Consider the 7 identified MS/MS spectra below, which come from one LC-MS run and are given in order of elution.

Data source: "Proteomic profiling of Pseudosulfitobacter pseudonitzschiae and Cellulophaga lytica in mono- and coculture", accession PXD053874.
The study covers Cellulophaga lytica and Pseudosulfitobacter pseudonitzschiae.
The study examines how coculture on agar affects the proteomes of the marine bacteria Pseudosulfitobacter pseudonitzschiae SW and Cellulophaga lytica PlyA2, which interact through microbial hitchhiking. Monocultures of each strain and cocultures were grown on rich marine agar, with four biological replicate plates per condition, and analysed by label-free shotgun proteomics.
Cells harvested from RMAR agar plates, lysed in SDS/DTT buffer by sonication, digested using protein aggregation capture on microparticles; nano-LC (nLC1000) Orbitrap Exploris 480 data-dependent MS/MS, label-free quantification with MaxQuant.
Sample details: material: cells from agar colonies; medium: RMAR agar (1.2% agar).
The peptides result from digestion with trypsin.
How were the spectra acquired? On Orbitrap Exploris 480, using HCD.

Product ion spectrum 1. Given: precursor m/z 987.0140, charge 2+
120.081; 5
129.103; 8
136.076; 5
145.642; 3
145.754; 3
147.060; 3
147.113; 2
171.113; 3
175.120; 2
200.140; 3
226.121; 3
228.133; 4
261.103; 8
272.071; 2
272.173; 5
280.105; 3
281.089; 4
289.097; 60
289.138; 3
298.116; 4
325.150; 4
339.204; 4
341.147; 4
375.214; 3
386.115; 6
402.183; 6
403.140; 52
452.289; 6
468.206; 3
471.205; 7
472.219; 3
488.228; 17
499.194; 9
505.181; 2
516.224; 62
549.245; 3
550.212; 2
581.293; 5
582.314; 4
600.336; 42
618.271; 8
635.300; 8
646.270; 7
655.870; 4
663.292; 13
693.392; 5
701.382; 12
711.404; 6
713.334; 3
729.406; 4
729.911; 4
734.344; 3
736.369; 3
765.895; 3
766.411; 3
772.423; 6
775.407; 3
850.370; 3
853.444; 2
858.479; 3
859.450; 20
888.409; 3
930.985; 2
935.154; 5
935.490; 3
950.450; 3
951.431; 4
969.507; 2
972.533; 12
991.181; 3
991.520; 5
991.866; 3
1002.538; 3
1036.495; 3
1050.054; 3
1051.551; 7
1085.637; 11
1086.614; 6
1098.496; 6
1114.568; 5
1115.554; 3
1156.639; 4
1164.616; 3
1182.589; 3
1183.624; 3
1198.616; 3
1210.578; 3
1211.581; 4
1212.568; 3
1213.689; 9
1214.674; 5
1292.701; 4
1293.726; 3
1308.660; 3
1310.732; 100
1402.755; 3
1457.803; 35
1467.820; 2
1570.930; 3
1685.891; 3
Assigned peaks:
* 147.113 = y1
* 600.336 = y5
* 701.382 = y6
* 772.423 = y7
* 859.450 = y8
* 972.533 = y9
* 1213.689 = y12
* 1310.732 = y13
* 655.870 = y13++
* 1457.803 = y14
* 729.406 = y14++
* 289.097 = b2
* 403.140 = b3
* 516.224 = b4
* 663.292 = b5
* 888.409 = b8
* 1114.568 = b10
* 129.103 = y1-H2O
* 272.071 = b2-NH3
* 386.115 = b3-NH3
* 499.194 = b4-NH3
* 646.270 = b5-NH3
* 261.103 = a2
* 488.228 = a4
* 635.300 = a5
* 200.140 = int. NI-CO
* 226.121 = int. PQ
* 228.133 = int. NI
* 339.204 = int. PGAI
* 341.147 = int. PQD
* 402.183 = int. C[+71.0371]NI
* 452.289 = int. PGAII
* 120.081 = imm F
* 729.911 = y14++ 13C
Putative peptide: NC[+71.0371]NIFPGAIISATPQDLK [good]
Organism: Cellulophaga lytica | Neutral mass: 1972.013 Da

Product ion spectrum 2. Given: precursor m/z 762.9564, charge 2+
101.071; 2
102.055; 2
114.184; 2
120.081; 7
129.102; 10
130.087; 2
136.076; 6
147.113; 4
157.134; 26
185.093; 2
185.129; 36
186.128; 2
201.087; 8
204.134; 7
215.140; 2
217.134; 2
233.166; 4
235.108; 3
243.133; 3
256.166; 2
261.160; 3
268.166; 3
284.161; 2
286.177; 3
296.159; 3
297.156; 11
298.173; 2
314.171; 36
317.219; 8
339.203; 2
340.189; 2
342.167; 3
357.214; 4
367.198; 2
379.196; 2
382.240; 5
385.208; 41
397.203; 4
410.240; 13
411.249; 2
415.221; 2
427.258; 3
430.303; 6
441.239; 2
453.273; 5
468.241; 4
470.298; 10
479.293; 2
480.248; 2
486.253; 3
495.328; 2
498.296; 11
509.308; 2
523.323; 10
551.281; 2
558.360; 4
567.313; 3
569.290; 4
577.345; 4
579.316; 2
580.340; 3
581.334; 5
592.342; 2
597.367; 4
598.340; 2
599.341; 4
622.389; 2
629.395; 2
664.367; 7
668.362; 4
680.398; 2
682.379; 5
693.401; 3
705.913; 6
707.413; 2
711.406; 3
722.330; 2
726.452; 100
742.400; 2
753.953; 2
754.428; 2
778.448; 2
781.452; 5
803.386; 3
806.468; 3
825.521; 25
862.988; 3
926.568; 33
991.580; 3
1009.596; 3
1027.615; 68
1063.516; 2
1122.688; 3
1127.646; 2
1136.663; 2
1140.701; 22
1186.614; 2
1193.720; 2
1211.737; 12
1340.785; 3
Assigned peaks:
* 147.113 = y1
* 204.134 = y2
* 317.219 = y3
* 430.303 = y4
* 558.360 = y5
* 629.395 = y6
* 726.452 = y7
* 825.521 = y8
* 926.568 = y9
* 1027.615 = y10
* 1140.701 = y11
* 1211.737 = y12
* 1340.785 = y13
* 185.129 = b2
* 314.171 = b3
* 385.208 = b4
* 498.296 = b5
* 599.341 = b6
* 129.102 = y1-H2O
* 130.087 = y1-NH3
* 1009.596 = y10-H2O
* 1122.688 = y11-H2O
* 1193.720 = y12-H2O
* 597.367 = y12-H2O++
* 296.159 = b3-H2O
* 367.198 = b4-H2O
* 581.334 = b6-H2O
* 682.379 = b7-H2O
* 781.452 = b8-H2O
* 157.134 = a2
* 286.177 = a3
* 357.214 = a4
* 470.298 = a5
* 753.953 = precursor-H2O++
* 201.087 = int. EA
* 215.140 = int. LT
* 243.133 = int. LE
* 268.166 = int. VPA
* 297.156 = int. PAQ
* 410.240 = int. PAQI
* 415.221 = int. EALT
* 427.258 = int. LEAL
* 523.323 = int. PAQIL
* 101.071 = imm Q
* 102.055 = imm E
Putative peptide: ALEALTTVPAQILGK [firm]
Modified residues: none | Elemental formula: C69H121N17O21 | Calculated monoisotopic mass: 1523.8923 Da | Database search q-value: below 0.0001 | Organism: Cellulophaga lytica | Neutral mass: 1523.898 Da

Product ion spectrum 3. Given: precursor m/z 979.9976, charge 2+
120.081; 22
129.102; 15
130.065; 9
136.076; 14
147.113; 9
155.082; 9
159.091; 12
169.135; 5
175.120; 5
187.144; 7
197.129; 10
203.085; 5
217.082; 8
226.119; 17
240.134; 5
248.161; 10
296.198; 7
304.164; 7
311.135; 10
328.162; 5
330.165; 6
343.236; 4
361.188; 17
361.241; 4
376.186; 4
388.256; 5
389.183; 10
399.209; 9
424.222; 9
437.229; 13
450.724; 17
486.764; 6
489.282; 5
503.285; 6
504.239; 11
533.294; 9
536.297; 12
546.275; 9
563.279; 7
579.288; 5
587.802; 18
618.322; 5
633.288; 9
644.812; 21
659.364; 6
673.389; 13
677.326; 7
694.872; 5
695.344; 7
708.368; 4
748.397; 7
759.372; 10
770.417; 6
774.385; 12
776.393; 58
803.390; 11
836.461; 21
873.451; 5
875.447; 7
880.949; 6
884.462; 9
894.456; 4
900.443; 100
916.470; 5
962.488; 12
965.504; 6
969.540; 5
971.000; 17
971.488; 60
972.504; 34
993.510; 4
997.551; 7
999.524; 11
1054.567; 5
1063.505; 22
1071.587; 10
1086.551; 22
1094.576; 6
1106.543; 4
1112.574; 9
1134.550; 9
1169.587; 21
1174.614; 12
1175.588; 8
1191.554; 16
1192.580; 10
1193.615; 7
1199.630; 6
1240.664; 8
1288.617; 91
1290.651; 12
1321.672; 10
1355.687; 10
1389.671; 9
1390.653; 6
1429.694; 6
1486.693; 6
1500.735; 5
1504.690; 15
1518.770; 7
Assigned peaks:
* 147.113 = y1
* 248.161 = y2
* 361.241 = y3
* 533.294 = y5
* 836.461 = y8
* 965.504 = y9
* 1112.574 = y10
* 1240.664 = y11
* 1355.687 = y12
* 1518.770 = y13
* 328.162 = b4
* 129.102 = y1-H2O
* 343.236 = y3-H2O
* 1500.735 = y13-H2O
* 311.135 = b4-NH3
* 424.222 = b5-NH3
* 971.000 = precursor-H2O++
* 971.488 = precursor-NH3++
* 120.081 = imm F
* 136.076 = imm Y
Putative peptide: QAGALYDKFEGFVGDLTK [firm]
Modified residues: none | Elemental formula: C90H135N21O28 | Calculated monoisotopic mass: 1957.9785 Da | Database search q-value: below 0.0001 | Organism: Cellulophaga lytica | Neutral mass: 1957.981 Da

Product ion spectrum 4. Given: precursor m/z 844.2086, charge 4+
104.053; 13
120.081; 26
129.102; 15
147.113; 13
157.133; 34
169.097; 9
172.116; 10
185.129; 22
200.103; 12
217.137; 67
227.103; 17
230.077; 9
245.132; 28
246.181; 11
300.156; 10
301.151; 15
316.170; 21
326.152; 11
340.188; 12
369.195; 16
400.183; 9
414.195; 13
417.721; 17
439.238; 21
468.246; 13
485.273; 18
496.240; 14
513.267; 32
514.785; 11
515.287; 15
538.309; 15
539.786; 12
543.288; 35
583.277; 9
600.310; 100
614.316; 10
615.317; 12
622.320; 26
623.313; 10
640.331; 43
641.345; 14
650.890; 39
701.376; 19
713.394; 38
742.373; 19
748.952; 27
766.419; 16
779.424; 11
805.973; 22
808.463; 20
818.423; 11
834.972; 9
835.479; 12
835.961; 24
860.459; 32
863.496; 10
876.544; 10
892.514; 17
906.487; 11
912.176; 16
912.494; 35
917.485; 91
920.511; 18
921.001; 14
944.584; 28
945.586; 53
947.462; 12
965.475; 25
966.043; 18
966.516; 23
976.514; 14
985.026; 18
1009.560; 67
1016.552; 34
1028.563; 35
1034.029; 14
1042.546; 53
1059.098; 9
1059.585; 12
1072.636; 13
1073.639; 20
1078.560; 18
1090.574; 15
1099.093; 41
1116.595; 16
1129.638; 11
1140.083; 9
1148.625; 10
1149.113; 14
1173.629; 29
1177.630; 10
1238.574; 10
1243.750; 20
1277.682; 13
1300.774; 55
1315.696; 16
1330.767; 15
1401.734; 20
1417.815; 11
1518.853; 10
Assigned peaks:
* 147.113 = y1
* 876.544 = y7
* 1300.774 = y11
* 650.890 = y11++
* 748.952 = y13++
* 805.973 = y14++
* 863.496 = y15++
* 920.511 = y16++
* 985.026 = y17++
* 1042.546 = y18++
* 1099.093 = y19++
* 1148.625 = y20++
* 200.103 = b2
* 301.151 = b3
* 640.331 = b6
* 965.475 = b9
* 1078.560 = b10
* 1177.630 = b11
* 129.102 = y1-H2O
* 1072.636 = y9-H2O
* 976.514 = y17-NH3++
* 1034.029 = y18-NH3++
* 1090.574 = y19-NH3++
* 622.320 = b6-H2O
* 623.313 = b6-NH3
* 947.462 = b9-H2O
* 326.152 = int. PPM
* 340.188 = int. PEI
* 439.238 = int. IPPM
* 538.309 = int. PPMLV
* 104.053 = imm M
* 120.081 = imm F
Putative peptide: QATPEIPPMLVLDENDNPVPLVDLQGKFRK [good]
Modified residues: none | Elemental formula: C151H245N39O46S | Calculated monoisotopic mass: 3372.7752 Da | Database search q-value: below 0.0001 | Organism: Cellulophaga lytica | Neutral mass: 3372.805 Da

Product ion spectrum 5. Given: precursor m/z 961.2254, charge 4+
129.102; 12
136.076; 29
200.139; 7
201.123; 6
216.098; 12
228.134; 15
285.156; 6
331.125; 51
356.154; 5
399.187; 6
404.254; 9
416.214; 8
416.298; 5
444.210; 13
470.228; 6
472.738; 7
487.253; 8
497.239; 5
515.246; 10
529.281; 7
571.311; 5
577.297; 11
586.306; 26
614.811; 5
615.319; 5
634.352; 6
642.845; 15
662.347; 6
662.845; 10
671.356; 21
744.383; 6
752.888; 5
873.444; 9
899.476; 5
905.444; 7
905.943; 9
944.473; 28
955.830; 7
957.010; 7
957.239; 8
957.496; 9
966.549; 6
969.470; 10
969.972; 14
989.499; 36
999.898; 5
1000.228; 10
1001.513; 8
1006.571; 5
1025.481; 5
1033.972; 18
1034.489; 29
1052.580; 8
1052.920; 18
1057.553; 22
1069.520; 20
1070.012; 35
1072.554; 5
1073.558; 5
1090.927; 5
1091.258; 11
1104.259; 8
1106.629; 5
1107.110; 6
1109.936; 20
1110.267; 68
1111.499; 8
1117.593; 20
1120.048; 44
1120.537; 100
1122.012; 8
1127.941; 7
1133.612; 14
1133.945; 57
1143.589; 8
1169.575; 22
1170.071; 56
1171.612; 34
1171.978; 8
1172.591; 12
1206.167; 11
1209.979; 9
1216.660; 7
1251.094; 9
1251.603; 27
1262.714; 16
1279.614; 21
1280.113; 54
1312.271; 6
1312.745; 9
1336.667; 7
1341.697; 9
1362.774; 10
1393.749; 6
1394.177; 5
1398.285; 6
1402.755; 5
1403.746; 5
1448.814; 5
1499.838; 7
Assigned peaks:
* 404.254 = y4
* 634.352 = y6
* 989.499 = y9
* 1117.593 = y10
* 1216.660 = y11
* 1402.755 = y12
* 905.444 = y15++
* 969.470 = y16++
* 1033.972 = y17++
* 1069.520 = y18++
* 1120.048 = y19++
* 1169.575 = y20++
* 1251.094 = y21++
* 1279.614 = y22++
* 487.253 = b5
* 744.383 = b7
* 873.444 = b8
* 944.473 = b9
* 472.738 = b9++
* 1057.553 = b10
* 529.281 = b10++
* 1171.612 = b11
* 586.306 = b11++
* 642.845 = b12++
* 1341.697 = b13
* 671.356 = b13++
* 752.888 = b14++
* 129.102 = y1-H2O
* 1025.481 = y17-NH3++
* 1111.499 = y19-NH3++
* 356.154 = b4-H2O
* 470.228 = b5-NH3
* 577.297 = b11-H2O++
* 662.347 = b13-H2O++
* 662.845 = b13-NH3++
* 285.156 = int. NLG
* 136.076 = imm Y
* 905.943 = y15++ 13C
* 969.972 = y16++ 13C
* 1070.012 = y18++ 13C
* 1170.071 = y20++ 13C
* 1280.113 = y22++ 13C
Putative peptide: NGTTLKEEAINLGYVTAEQYDEWVKPEEMVGSLK [firm]
Modified residues: none | Elemental formula: C170H265N41O58S | Calculated monoisotopic mass: 3840.8768 Da | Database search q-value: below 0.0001 | Organism: Cellulophaga lytica | Neutral mass: 3840.872 Da

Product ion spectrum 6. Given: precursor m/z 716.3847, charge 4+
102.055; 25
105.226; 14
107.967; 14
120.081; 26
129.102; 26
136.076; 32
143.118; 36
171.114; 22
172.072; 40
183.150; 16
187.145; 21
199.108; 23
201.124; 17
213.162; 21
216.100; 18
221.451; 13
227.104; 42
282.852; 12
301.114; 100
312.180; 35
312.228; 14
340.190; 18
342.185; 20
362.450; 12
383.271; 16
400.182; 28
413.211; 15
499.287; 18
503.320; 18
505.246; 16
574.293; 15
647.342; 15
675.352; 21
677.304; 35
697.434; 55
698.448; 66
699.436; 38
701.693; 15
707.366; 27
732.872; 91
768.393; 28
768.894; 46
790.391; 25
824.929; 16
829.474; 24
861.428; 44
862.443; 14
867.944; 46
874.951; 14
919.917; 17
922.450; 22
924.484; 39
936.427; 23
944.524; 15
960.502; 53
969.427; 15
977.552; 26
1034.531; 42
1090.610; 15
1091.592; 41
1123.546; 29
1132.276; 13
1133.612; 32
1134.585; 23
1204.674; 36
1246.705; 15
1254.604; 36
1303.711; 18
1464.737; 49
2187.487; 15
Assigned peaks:
* 503.320 = y4
* 1034.531 = y9
* 1133.612 = y10
* 1246.705 = y11
* 1303.711 = y12
* 867.944 = y16++
* 924.484 = y17++
* 171.114 = b2
* 499.287 = b5
* 944.524 = b9
* 129.102 = y1-H2O
* 143.118 = a2
* 102.055 = imm E
* 120.081 = imm F
Putative peptide: AVTNIFINAAIDNTTGLVEDTSVDIKK [good]
Modified residues: none | Elemental formula: C125H208N32O44 | Calculated monoisotopic mass: 2861.5022 Da | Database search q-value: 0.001 | Organism: Cellulophaga lytica | Neutral mass: 2861.510 Da
Probably mixed in: NGEVVIAPIMYVALSYDHR (3+, m/z 716.37): b2 172.072, b3 301.114, y2 312.180, b4 400.182, y5 677.304, y6 790.391, y7 861.428, y10 1254.604, y12 1464.737

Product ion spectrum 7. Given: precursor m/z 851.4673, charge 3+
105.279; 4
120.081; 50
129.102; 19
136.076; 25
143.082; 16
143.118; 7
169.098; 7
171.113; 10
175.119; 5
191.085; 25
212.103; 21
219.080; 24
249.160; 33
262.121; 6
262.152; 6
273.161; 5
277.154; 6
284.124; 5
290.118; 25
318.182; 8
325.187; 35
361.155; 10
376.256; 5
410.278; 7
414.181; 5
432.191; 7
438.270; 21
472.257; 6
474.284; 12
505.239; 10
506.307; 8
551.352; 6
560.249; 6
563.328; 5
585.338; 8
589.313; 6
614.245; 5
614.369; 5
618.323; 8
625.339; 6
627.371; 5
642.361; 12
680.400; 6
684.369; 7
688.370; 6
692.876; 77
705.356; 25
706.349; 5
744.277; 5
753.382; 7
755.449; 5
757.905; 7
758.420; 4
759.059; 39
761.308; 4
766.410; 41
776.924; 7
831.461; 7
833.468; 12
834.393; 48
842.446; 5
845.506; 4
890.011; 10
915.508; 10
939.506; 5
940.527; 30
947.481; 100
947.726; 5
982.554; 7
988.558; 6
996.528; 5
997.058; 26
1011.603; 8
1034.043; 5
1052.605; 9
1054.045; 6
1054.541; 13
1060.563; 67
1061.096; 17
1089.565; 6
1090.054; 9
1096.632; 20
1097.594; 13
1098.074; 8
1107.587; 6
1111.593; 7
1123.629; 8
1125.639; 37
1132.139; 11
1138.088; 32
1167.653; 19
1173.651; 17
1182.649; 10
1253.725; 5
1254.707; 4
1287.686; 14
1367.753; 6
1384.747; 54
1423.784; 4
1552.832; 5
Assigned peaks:
* 376.256 = y3
* 845.506 = y7
* 982.554 = y8
* 1111.593 = y9
* 1182.649 = y10
* 1423.784 = y12
* 1552.832 = y13
* 776.924 = y13++
* 833.468 = y14++
* 890.011 = y15++
* 940.527 = y16++
* 997.058 = y17++
* 1061.096 = y18++
* 1096.632 = y19++
* 1132.139 = y20++
* 1167.653 = y21++
* 219.080 = b2
* 290.118 = b3
* 361.155 = b4
* 432.191 = b5
* 560.249 = b6
* 129.102 = y1-H2O
* 988.558 = y17-NH3++
* 1052.605 = y18-NH3++
* 1123.629 = y20-NH3++
* 414.181 = b5-H2O
* 191.085 = a2
* 262.121 = a3
Putative peptide: SMAAAQLTILEQIAEHINEIKTK [firm]
Modified residues: none | Elemental formula: C111H190N30O36S | Calculated monoisotopic mass: 2551.3680 Da | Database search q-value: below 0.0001 | Organism: Cellulophaga lytica | Neutral mass: 2551.380 Da